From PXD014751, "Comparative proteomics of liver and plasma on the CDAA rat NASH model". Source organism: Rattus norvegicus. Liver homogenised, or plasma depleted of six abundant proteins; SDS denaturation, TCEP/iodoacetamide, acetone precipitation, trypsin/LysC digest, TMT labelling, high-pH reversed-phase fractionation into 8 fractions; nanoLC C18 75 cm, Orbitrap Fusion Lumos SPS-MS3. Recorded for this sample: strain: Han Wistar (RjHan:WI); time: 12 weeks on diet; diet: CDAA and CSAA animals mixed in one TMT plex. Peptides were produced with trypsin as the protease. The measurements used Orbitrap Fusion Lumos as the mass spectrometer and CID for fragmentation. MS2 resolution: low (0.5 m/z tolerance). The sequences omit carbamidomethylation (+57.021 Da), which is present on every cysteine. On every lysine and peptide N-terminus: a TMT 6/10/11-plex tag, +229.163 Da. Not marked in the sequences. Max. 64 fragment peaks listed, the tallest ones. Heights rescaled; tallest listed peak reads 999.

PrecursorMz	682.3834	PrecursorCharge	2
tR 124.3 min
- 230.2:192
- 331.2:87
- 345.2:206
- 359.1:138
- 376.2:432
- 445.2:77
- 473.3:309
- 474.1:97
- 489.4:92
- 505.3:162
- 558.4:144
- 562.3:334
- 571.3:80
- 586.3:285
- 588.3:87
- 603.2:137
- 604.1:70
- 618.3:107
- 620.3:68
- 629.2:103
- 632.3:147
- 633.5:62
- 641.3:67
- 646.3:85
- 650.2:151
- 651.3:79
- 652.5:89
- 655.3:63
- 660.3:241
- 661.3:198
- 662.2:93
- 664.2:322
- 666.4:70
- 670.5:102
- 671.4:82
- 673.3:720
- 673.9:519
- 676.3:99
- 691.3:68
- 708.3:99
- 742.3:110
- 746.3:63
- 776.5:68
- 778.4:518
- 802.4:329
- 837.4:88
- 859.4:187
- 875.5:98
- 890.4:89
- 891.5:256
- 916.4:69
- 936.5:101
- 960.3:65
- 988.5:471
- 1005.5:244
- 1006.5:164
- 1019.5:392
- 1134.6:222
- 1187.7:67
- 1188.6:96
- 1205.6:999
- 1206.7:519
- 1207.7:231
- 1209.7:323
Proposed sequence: ENISEWK 70% or DGALCLEK 20%
Neutral mass: 1362.752 Da
Fragment assignments under the best match: y4 (778.4), b6 (988.5), y1 (376.2), y2 (562.3), b5 (802.4), b2 (473.3), b3 (586.3), y5 (891.5), y6 (1005.5), y6 13C (1006.5), a3 (558.4), b1 (359.1), b2 13C (474.1), a1 (331.2), a2 (445.2), y3 (691.3), b4-H2O (655.3)